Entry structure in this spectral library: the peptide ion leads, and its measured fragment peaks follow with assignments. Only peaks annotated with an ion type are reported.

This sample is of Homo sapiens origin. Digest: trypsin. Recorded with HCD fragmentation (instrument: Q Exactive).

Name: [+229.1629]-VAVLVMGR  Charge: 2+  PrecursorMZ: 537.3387
(158.092 15) "y1-NH3"
(175.119 24) "y1"
(215.114 9) "y2-NH3"
(230.170 100) "intact tag"
(232.140 8) "y2"
(284.197 8) "AVL internal"
(301.244 18) "a1"
(329.238 15) "b1"
(346.154 13) "y3-NH3"
(363.181 3) "y3"
(383.266 3) "AVLV internal"
(400.275 23) "b2"
(471.348 7) "a3"
(499.344 48) "b3"
(575.334 4) "y5"
(612.428 53) "b4"
(674.401 7) "y6"
(711.496 22) "b5"
(745.440 25) "y7"
Conf.: very strong, 99%

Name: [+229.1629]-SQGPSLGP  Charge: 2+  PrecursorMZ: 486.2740
(173.092 100) "y2"
(230.170 60) "intact tag"
(289.207 2) "a1"
(317.203 14) "b1"
(417.266 8) "a2"
(427.250 3) "b2-H2O"
(445.261 32) "b2"
(474.288 4) "a3"
(502.283 58) "b3"
(599.339 5) "b4"
(658.372 44) "a5"
(668.357 37) "b5-H2O"
(686.367 82) "b5"
(771.458 37) "a6"
(799.451 15) "b6"
(856.473 11) "b7"
Conf.: strong, 90%

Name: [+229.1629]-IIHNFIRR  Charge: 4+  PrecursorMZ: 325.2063
(120.081 17) "imm(F)"
(157.108 4) "y1-H2O"
(158.092 5) "y1-NH3"
(175.119 36) "y1"
(230.170 100) "intact tag"
(234.123 16) "NF-CO internal"
(252.109 9) "HN internal"
(262.118 6) "NF internal"
(281.496 5) "y6 3+"
(287.676 3) "y4-NH3 2+"
(296.190 11) "y4 2+"
(297.202 3) "b3 2+"
(314.193 16) "y2-NH3"
(315.259 55) "a1"
(343.254 91) "b1"
(344.697 12) "y5-NH3 2+"
(353.211 32) "y5 2+"
(354.221 5) "b4 2+"
(375.202 2) "NFI internal"
(413.227 5) "y6-NH3 2+"
(421.740 17) "y6 2+"
(427.277 15) "y3-NH3"
(428.344 8) "a2"
(456.338 35) "b2"
(478.282 4) "y7 2+"
(531.303 4) "NFIR internal"
(574.346 7) "y4-NH3"
(591.371 3) "y4"
(593.397 3) "b3"
(688.388 9) "y5-NH3"
(705.415 4) "y5"
Conf.: very strong, 99%